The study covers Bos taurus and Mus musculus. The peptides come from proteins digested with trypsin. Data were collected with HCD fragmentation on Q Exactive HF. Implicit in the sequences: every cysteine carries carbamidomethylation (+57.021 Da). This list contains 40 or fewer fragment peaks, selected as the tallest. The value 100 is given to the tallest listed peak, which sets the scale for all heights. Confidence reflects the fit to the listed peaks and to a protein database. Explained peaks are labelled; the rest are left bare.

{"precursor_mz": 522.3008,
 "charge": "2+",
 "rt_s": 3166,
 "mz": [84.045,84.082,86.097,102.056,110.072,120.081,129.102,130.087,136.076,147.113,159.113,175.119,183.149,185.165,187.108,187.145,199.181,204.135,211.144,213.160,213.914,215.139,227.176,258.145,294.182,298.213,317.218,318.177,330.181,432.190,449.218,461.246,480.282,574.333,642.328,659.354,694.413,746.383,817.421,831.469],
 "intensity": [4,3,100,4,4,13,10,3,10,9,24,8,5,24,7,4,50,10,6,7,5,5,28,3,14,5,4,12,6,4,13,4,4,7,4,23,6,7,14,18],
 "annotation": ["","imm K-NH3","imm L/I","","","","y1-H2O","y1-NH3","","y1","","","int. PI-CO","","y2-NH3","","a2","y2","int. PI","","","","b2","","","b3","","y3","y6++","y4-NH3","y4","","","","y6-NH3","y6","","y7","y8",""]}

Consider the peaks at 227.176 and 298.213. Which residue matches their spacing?
The two peaks differ by 71.037; this matches alanine (A), residue mass 71.037.

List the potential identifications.
ILASPIMNGK
Conf.: 99%
Runners-up: none

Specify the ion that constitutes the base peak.
The peak at m/z 86.097 belongs to imm L/I, i.e. the immonium ion of leucine or isoleucine.

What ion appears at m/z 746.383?
At m/z 746.383: y7, corresponding to the last 7 residues (SPIMNGK), charge 1+.